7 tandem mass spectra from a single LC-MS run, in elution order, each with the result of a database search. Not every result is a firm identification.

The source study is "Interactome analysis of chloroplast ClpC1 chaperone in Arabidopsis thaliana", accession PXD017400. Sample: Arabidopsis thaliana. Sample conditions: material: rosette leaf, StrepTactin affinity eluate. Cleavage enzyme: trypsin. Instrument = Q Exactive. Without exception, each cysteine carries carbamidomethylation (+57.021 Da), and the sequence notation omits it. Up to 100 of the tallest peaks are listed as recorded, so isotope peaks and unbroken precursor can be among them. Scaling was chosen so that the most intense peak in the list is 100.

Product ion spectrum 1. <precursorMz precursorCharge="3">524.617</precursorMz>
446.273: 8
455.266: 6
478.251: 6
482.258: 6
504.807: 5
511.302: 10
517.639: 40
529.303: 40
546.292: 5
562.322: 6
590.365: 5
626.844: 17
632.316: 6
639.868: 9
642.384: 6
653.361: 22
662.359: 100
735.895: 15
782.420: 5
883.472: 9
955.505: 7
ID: TFAEDRTHNLIVR (fairly confident, 90%)
Mods: none
Explained peaks:
504.81	y8^2
562.32	y9^2
626.84	y10^2
662.36	y11^2
735.90	y12^2
653.36	y11-H2O^2

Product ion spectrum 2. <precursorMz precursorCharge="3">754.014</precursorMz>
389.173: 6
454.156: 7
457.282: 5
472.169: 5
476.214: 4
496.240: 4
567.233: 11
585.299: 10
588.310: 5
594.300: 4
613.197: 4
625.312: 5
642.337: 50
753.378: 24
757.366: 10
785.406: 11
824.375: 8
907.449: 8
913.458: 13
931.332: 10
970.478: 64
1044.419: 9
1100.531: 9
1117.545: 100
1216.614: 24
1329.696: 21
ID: NADEEEGGELVFGGVDPNHFK (fairly confident, 90%)
Mods: none
Explained peaks:
642.34	y5
757.37	y6
913.46	y8
970.48	y9
1117.55	y10
1216.61	y11
1329.70	y12
931.33	b9
1044.42	b10
625.31	y5-NH3
1100.53	y10-NH3

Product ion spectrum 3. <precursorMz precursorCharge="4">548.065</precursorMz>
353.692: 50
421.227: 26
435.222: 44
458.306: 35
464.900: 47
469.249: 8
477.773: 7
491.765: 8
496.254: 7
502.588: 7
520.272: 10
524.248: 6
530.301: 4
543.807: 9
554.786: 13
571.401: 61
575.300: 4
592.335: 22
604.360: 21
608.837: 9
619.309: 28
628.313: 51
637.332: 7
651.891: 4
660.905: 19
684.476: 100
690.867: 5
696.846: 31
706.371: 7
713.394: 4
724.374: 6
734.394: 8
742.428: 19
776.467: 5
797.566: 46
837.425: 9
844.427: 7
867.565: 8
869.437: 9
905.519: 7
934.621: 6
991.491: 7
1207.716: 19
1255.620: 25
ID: VEGINDVAALSALKKALWYK (tentative, 60%) or something else (tentative, 40%)
Explained peaks:
496.25	y3
1207.72	y10
604.36	y10^2
660.91	y11^2
869.44	b9
651.89	y11-H2O^2
543.81	precursor-NH3^4

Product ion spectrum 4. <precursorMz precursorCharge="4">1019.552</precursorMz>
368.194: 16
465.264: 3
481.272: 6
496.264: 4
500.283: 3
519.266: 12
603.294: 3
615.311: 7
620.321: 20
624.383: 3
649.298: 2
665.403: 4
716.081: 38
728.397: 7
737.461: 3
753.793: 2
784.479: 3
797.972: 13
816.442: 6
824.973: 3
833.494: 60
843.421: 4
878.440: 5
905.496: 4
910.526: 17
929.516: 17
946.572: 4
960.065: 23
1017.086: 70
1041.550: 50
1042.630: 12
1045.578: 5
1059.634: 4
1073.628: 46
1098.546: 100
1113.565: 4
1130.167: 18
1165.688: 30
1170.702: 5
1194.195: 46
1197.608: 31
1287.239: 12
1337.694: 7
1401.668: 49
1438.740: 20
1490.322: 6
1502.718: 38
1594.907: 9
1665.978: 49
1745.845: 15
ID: GPNHLTPVILKPDVIAPGVNILAGWTGM(ox)VGPTDLDIDPR (confident, 99%)
Mods: oxidation on M28
Explained peaks:
500.28	y4
615.31	y5
728.40	y6
843.42	y7
1098.55	y10
1197.61	y11
1401.67	y13
1502.72	y14
1745.85	y16
519.27	b5
620.32	b6
816.44	b8
929.52	b9
465.26	b9^2
1170.70	b11
797.97	b15^2
1665.98	b16
833.49	b16^2
910.53	b18^2
960.07	b19^2
1017.09	b20^2
1073.63	b21^2
716.08	b21^3
1130.17	b22^2
1165.69	b23^2
1194.20	b24^2
1287.24	b25^2
603.29	b6-NH3
824.97	b16-NH3^2
368.19	internal PGVN

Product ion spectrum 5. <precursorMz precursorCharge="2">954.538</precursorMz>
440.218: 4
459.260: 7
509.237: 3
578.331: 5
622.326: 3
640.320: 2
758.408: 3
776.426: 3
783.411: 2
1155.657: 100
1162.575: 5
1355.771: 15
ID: LYYLSIPPNIFVDVVR (tentative, 60%) or something else (tentative, 40%)
Explained peaks:
1155.66	y10
578.33	y10^2
1355.77	y12
440.22	b3
622.33	b5-H2O

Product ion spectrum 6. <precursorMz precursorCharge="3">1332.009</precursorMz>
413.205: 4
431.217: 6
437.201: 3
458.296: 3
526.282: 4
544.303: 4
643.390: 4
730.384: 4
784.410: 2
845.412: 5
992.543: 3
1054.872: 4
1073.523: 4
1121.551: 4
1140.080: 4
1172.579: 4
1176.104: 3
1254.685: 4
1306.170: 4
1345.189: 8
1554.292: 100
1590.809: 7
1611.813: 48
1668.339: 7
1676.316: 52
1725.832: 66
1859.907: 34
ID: TVTEIVEDPLSEAFLAGSFKPGDTAFVVLDDTGNPSVR (fairly confident, 90%)
Mods: none
Explained peaks:
730.38	y7
845.41	y8
1073.52	y10
1172.58	y11
1590.81	y15
1140.08	y22^2
1554.29	y30^2
1611.81	y31^2
1676.32	y32^2
1725.83	y33^2
431.22	b4
544.30	b5
1859.91	b18
413.21	b4-H2O
526.28	b5-H2O

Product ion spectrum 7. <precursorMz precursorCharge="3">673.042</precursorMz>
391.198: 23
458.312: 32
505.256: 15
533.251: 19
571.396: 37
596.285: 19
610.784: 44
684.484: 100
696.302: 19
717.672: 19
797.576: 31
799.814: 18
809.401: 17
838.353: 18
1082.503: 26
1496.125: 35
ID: DRRMKPSLM(ox)DSLLGLLR (tentative, 40%) or DRRM(ox)KPSLMDSLLGLLR (doubtful, 20%) or something else (tentative, 40%)
Explained peaks, taking the likeliest candidate:
458.31	y4
571.40	y5
684.48	y6